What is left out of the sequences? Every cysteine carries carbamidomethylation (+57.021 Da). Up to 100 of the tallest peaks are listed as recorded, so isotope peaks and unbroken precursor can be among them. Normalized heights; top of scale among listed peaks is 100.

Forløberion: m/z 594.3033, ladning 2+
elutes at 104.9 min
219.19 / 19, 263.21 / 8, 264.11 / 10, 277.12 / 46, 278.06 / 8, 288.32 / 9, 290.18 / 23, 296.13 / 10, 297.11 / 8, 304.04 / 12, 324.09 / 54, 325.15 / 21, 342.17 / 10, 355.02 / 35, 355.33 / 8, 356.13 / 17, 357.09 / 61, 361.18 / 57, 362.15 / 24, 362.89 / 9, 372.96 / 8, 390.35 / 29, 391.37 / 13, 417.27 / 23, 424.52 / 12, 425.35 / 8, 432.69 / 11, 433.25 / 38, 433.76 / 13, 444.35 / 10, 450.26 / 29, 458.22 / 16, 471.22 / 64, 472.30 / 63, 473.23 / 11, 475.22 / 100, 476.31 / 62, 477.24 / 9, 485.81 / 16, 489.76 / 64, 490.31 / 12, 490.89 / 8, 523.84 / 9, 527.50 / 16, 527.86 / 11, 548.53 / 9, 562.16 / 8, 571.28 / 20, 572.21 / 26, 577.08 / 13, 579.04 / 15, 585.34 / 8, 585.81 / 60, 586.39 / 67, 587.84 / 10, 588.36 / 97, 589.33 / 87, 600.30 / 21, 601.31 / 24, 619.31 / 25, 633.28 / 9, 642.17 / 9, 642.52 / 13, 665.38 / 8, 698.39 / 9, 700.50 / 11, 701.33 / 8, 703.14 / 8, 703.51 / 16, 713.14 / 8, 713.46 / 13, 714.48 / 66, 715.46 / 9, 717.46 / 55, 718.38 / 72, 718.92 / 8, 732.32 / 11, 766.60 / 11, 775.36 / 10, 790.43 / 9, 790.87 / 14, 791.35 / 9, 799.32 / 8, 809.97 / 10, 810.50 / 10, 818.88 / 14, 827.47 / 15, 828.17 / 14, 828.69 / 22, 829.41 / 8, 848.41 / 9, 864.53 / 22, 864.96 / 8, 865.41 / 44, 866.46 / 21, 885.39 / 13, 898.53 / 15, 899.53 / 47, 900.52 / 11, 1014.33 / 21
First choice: [Gln->pyro-Glu]-QVIFELNGER, probability 0.99
Molecular formula: C53H82N14O17; Bond coverage: 6 of 9; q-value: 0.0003; Protein: pyruvate carboxylase (AB1Y20_022075, A0AB34JG84); Observed mass: 1186.592 Da; Residues the ladder does not order: Q1-I3, E9-R10
Ion assignments:
475.22 y4+
588.36 y5+
471.22 b4+
361.18 y3+
717.46 y6+
324.09 b3+
864.53 y7+
600.30 b5+
571.28 y5-NH3+
458.22 y4-NH3+
827.47 b7+
713.46 b6+
304.04 y2+
296.13 a3+
585.34 parent-H2O++

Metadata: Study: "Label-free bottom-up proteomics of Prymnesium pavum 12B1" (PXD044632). Organism(s): Prymnesium parvum. Conditions of this sample: strain: 12B1; material: lyophilized cell pellet; extract: tryptic peptides (urea/SDS lysate). Protein digestion was performed with trypsin. Instrument: Orbitrap Fusion, CID. Fragments were measured at unit resolution, so match them within 0.5 m/z.